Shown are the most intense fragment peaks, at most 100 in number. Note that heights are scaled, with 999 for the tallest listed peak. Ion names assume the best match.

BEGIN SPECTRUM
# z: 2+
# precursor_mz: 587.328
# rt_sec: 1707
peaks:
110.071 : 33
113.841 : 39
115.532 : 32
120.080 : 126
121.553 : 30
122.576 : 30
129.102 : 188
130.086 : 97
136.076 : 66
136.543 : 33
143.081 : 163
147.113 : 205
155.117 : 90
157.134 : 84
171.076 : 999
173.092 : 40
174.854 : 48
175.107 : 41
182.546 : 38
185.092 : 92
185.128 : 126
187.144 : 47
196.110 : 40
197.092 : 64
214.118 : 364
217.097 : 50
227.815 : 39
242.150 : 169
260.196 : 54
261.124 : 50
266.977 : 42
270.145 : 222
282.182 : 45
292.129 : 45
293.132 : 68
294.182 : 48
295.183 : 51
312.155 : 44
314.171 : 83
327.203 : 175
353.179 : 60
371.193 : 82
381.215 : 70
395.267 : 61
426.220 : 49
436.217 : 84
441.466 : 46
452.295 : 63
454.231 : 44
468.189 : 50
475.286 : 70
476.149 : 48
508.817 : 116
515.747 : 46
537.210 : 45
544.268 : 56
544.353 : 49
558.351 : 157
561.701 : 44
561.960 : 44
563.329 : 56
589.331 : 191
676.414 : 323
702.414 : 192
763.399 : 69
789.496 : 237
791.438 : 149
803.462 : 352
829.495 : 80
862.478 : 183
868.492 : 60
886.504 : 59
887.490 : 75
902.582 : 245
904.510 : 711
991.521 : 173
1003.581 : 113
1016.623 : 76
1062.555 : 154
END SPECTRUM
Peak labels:
147.11  y1
260.20  y2
475.29  y4
589.33  y5
702.41  y6
803.46  y7
904.51  y8
1003.58  y9
171.08  b2
270.15  b3
371.19  b4
129.10  y1-H2O
130.09  y1-NH3
886.50  y8-H2O
887.49  y8-NH3
353.18  b4-H2O
454.23  b5-H2O
143.08  a2
242.15  a3
Best candidate: [Delta:H(2)C(2)]-SGVTTLNNTIK - 0.80; other - 0.20
Neutral mass: 1172.641 Da

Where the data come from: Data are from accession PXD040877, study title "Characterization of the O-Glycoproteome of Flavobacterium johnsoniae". Organism of origin: Flavobacterium johnsoniae UW101. Experimental condition: strain: UW101; extract: SDS-PAGE gel bands, trypsin digest. The peptides come from proteins digested with trypsin. Acquisition instrument: Orbitrap Fusion Lumos.